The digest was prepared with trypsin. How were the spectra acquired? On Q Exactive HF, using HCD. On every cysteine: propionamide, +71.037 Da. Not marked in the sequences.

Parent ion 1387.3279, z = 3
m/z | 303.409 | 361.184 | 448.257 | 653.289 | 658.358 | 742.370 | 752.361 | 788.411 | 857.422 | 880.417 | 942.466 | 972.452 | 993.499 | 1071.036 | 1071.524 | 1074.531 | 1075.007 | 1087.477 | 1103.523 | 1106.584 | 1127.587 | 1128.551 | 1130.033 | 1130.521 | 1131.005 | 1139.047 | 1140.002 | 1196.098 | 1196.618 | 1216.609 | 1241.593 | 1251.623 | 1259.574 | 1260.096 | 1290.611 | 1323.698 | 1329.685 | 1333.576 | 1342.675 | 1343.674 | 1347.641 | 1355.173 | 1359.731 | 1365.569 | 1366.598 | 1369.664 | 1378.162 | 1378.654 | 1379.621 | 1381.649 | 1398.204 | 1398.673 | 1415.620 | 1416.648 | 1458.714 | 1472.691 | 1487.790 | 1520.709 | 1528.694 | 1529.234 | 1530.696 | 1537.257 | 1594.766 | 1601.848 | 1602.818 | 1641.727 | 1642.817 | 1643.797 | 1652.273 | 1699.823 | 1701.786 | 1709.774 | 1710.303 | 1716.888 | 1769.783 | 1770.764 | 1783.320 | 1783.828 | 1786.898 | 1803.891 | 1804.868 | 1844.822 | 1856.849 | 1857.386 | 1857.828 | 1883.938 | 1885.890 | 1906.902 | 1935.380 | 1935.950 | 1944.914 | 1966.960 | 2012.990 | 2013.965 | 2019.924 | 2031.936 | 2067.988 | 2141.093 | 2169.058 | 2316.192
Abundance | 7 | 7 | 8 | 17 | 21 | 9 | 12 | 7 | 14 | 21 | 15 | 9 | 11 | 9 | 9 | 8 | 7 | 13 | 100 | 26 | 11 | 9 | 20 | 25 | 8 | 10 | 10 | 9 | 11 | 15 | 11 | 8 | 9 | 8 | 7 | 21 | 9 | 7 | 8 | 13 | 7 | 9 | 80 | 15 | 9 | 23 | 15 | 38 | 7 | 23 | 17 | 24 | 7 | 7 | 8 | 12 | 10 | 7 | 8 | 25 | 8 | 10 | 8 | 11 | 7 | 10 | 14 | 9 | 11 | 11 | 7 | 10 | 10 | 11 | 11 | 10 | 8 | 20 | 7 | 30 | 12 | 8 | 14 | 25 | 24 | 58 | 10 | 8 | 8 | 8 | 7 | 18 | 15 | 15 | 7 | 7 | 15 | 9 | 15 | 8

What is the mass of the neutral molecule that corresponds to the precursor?
Neutral mass = 3 × (m/z − 1.00728) = 4158.962 Da.

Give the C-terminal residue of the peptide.
Arginine [R].

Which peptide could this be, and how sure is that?
KYGVFFDDDYDYLQHLKEPSGPSELIPSSTFSAHNR
Confidence in the match: secure, 99%
Other candidates: none close

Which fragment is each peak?
1103.523 y10 | 1883.938 y18 | 1529.234 b26^2 | 1130.521 b18-17^2 | 1381.649 p-17^3 | 1130.033 b18-18^2 | 1783.828 y31^2 iso1 | 1398.204 y25^2 | 2012.990 y19 | 1365.569 b11 | 942.466 y18^2 | 1216.609 y11 | 857.422 b7 | 1642.817 y15 | 1856.849 y32^2 | 1087.477 b9 | 1472.691 b25^2 | 1769.783 b14 | 1699.823 y16 | 1127.587 y21^2 | 1652.273 y29^2 | 1537.257 y27^2 | 1139.047 b18^2 | 1641.727 b13 | 1709.774 y30^2 | 972.452 b8 | 1643.797 y29-17^2 | 1329.685 y12 | 1196.098 y22^2 | 1071.036 y20^2 | 1259.574 b21^2 | 2141.093 y20 | 1458.714 y13 | 1594.766 y28^2 | 448.257 b4 | 1783.320 y31^2 | 1251.623 y23-17^2 | 1786.898 y17 | 2019.924 b16 | 1520.709 b26-17^2

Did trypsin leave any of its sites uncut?
Yes: after K1 and K17 (2 in all).